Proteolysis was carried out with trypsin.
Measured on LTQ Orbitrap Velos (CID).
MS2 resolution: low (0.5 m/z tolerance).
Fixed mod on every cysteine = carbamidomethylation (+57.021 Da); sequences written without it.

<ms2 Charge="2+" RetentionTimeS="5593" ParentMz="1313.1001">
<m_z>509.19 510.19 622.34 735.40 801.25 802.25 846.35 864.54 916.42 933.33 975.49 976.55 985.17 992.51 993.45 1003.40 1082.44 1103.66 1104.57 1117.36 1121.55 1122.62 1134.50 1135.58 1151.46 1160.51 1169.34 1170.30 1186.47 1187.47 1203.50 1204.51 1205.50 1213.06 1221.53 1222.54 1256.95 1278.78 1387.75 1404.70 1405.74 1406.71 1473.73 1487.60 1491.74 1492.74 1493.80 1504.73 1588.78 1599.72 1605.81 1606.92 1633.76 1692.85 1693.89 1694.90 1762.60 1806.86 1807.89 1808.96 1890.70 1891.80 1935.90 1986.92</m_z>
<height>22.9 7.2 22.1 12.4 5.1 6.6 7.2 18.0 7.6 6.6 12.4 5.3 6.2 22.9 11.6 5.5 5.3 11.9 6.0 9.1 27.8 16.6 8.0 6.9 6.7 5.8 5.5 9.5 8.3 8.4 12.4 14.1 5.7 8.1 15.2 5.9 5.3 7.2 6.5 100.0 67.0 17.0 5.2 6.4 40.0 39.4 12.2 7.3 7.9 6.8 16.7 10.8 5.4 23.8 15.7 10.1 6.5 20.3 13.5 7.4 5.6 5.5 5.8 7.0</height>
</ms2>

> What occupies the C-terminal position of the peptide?
K, that is, lysine.

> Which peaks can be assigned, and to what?
509.19: y4
510.19: y4 isotope
622.34: y5
735.40: y6
801.25: b9-H2O
802.25: b9-NH3
864.54: y7
916.42: b10-NH3
933.33: b10
975.49: y8-NH3
976.55: y8-NH3 isotope
992.51: y8
993.45: y8 isotope
1003.40: b11-NH3
1103.66: y9-H2O or y20-NH3 2+
1117.36: b12-NH3
1121.55: y9
1122.62: y9 isotope
1134.50: b12
1135.58: b12 isotope
1203.50: b13-H2O or y22-H2O 2+
1204.51: b13-NH3
1205.50: b13-NH3 isotope
1221.53: b13
1222.54: b13 isotope
1387.75: y11-NH3
1404.70: y11
1405.74: y11 isotope
1473.73: y12-H2O
1487.60: b15-NH3
1491.74: y12
1492.74: y12 isotope
1504.73: b15
1588.78: y13-NH3
1605.81: y13
1606.92: y13 isotope
1633.76: b16
1692.85: y14
1693.89: y14 isotope
1806.86: y15
1807.89: y15 isotope
1890.70: b18
1891.80: b18 isotope
1986.92: b19-NH3

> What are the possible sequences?
1. NSSNSGGSQNSNSPWEQEIISQFK: 0.99